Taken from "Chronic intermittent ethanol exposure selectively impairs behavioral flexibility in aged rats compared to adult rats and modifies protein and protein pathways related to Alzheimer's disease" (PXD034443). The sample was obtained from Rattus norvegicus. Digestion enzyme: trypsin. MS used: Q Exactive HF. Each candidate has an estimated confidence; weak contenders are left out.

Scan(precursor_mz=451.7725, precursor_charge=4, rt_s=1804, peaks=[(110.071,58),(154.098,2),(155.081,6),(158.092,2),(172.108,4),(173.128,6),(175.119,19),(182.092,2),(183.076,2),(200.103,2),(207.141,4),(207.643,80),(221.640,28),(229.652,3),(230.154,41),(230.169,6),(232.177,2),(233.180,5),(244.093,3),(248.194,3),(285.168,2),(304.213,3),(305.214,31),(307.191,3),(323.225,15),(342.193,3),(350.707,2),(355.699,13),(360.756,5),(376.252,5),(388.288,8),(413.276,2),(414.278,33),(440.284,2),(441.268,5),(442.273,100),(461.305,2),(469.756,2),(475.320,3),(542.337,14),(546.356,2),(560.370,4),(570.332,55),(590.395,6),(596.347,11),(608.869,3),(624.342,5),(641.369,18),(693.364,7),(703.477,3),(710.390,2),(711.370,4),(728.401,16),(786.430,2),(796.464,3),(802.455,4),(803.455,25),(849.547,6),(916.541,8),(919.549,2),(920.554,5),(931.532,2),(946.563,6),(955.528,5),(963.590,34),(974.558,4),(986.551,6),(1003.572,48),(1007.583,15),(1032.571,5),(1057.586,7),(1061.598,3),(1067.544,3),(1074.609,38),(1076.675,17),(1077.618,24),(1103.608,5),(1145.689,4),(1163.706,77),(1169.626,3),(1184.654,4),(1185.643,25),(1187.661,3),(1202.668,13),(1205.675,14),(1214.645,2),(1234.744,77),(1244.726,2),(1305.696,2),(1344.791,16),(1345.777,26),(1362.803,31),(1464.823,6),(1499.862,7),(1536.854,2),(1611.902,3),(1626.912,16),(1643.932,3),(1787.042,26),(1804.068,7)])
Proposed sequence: (+304.21)-HQASINELK(+304.21)R - confident, 99%
Molecular formula: C66[13C]14H136N20[15N]4O22; Intensity explained: 56%; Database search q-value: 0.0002; Neutral mass: 1803.061 Da
Assignments: 110.071 H immonium, 158.092 y1-NH3, 172.108 int QA-CO, 175.119 y1, 200.103 int QA, 221.640 b1 2+, 244.093 int NE, 304.213 y2 2+, 305.214 whole tag, 355.699 b4-H2O 2+, 360.756 y3 2+, 414.278 a1, 442.273 b1, 469.756 b6-NH3 2+, 542.337 a2, 570.332 b2, 590.395 y2-NH3, 608.869 y8-H2O 2+, 624.342 b3-NH3, 641.369 b3, 703.477 y3-NH3, 710.390 b4-H2O, 711.370 b4-NH3, 728.401 b4, 849.547 y4, 946.563 y5-NH3, 955.528 b6, 963.590 y5, 1067.544 b7-NH3, 1076.675 y6, 1145.689 y7-H2O, 1163.706 y7, 1234.744 y8, 1344.791 y9-H2O, 1345.777 y9-NH3, 1362.803 y9, 1804.068 prec